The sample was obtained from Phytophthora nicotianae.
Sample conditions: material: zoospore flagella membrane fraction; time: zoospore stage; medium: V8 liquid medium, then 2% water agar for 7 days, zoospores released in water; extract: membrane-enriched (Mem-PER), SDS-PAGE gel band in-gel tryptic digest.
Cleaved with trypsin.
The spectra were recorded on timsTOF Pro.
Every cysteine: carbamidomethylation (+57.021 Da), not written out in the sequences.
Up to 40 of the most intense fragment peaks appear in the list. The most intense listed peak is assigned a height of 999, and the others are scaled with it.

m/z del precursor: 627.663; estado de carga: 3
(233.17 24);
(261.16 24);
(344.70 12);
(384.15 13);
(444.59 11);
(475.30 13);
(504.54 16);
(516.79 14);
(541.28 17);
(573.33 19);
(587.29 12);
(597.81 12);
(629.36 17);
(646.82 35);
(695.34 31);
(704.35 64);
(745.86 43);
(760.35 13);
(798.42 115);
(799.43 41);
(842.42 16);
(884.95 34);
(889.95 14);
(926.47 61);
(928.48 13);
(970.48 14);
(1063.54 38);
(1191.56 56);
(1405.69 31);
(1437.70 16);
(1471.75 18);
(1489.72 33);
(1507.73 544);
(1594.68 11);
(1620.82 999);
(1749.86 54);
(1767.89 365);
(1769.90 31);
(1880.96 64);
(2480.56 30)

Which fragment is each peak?
798.42: y6; 926.47: y7 +Q; 1063.54: y8 +H; 646.82: y11^2 +TGA; 1507.73: y13 +TN; 1620.82: y14 +I; 1767.89: y15 +F; 261.16: b2 +IF; 475.30: b4 +IT; 587.29: y10-H2O^2; 1489.72: y13-H2O; 745.86: y13-NH3^2; 1749.86: y15-H2O; 233.17: a2; 1880.96: p

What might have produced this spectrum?
IFITNTGAHQPSYIYR - 0.99

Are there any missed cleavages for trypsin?
No, none.

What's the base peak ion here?
m/z 1620.82: y14, the last 14 residues (ITNTGAHQPSYIYR), charge 1+.

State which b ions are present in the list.
b2 and b4.

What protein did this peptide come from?
Translation initiation factor eIF2B subunit beta (AM587_10008458, W2JJ67), residues 334 to 349 (shared; other genes: 1).